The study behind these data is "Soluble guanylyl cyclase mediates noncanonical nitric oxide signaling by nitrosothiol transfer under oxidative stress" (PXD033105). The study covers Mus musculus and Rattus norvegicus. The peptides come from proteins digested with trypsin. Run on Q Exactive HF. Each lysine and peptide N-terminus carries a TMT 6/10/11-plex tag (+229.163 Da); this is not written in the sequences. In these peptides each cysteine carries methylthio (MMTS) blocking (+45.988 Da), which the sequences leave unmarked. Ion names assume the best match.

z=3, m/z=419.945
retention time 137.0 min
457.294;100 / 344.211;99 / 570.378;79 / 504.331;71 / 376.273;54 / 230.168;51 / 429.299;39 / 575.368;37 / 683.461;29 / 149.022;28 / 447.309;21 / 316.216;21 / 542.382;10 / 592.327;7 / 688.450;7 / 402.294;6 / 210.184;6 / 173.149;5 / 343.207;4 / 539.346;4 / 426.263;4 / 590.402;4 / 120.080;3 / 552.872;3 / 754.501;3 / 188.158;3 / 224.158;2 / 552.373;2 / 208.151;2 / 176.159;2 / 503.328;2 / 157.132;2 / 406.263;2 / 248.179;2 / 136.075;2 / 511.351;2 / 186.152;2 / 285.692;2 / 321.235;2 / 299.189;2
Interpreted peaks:
m/z 224.158: y2++
m/z 230.168: cleaved tag
m/z 316.216: a1
m/z 344.211: b1
m/z 376.273: y1
m/z 429.299: a2
m/z 447.309: y2
m/z 457.294: b2
m/z 504.331: y3
m/z 542.382: a3
m/z 552.373: b3-H2O
m/z 570.378: b3
m/z 575.368: y4
m/z 683.461: b4
m/z 688.450: y5
m/z 754.501: b5
Interpretation: NLLLAGAK - very strong, 99%
Molecular formula: C52[13C]8H106N12[15N]2O14
Calculated mass: 1256.8222 Da
Share of listed intensity explained: 86%
Cleavages seen: 7 of 7